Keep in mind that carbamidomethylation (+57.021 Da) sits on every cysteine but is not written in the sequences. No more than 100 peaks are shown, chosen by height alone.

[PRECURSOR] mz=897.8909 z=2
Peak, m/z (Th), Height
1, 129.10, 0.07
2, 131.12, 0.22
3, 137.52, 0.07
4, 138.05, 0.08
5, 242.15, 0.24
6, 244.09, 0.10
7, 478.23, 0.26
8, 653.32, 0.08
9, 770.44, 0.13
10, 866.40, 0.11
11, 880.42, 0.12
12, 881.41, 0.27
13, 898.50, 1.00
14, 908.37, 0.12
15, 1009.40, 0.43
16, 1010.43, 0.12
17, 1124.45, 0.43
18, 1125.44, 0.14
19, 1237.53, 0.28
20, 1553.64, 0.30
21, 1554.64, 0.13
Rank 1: LQDNSLDTSNNDSSER - very likely, 90%
PTMs: none | Formula: C68H111N23O34 | Calculated mass: 1793.7664 Da | Mass error: +0.5 ppm | Share of listed intensity explained: 41% | Backbone bonds with an ion: 5 of 15 | Protein: E3 ubiquitin-protein ligase (DPMN_136308, A0A9D4G3L2) | Neutral mass: 1793.767 Da
Peak labels: 478.23 y4, 908.37 y8, 1124.45 y10, 1237.53 y11, 1553.64 y14, 242.15 b2, 653.32 b6-18, 244.09 int QD, 1554.64 y14 iso1

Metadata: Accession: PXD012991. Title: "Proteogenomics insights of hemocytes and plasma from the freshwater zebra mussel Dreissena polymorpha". This one is from Dreissena polymorpha. Protein digestion was performed with trypsin. The instrument was Q Exactive.